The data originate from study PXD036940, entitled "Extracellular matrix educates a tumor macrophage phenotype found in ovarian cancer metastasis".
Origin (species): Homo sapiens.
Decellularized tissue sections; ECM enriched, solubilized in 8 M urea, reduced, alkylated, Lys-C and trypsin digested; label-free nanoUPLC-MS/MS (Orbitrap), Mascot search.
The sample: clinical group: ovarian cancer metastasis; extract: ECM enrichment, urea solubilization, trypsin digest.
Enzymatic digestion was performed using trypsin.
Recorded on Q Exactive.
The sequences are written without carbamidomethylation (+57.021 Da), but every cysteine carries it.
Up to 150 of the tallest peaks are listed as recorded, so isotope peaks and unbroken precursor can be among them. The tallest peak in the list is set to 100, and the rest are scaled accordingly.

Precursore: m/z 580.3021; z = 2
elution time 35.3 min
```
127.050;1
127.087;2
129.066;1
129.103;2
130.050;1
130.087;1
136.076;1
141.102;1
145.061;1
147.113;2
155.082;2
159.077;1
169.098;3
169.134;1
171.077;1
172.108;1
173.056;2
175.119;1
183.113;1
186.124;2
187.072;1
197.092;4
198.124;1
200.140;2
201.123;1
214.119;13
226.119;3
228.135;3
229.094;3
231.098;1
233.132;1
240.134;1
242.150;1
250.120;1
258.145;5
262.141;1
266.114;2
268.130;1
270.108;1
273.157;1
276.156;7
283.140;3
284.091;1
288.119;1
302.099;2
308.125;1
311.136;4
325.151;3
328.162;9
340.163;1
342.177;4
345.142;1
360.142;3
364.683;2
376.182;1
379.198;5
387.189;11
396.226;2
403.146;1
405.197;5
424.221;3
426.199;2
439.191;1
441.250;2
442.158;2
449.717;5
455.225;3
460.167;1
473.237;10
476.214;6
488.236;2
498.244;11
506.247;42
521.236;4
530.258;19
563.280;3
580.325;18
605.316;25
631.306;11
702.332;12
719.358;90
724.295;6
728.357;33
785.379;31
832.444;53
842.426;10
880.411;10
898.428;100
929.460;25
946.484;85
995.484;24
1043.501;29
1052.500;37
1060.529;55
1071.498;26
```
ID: VNNLNVTEEK, 0.99
PTMs: none
Molecular formula: C48H82N14O19
Calculated mass: 1158.5881 Da
Precursor error: +1.4 ppm
Cleavages seen: 9 of 9
From protein: Superoxide dismutase [Mn], mitochondrial (SOD2, P04179)
Residues: 59-68
Cleavage: one end was not made by the enzyme
Residues the ladder does not order: none
Peak identities:
- 129.103: y1-H2O
- 130.087: y1-NH3
- 147.113: y1
- 183.113: internal VT-H2O
- 186.124: a2
- 197.092: b2-NH3
- 200.140: internal NL-CO
- 201.123: internal VT
- 214.119: b2
- 228.135: internal NL
- 229.094: internal NN
- 231.098: internal TE
- 258.145: y2-H2O
- 276.156: y2
- 311.136: b3-NH3
- 328.162: b3
- 342.177: internal NNL
- 360.142: internal TEE
- 387.189: y3-H2O
- 405.197: y3
- 424.221: b4-NH3
- 441.250: b4
- 488.236: y4-H2O
- 506.247: y4
- 605.316: y5
- 702.332: y6-NH3
- 719.358: y6
- 832.444: y7
- 929.460: y8-NH3
- 946.484: y8
- 995.484: b9-H2O
- 1043.501: y9-NH3
- 1060.529: y9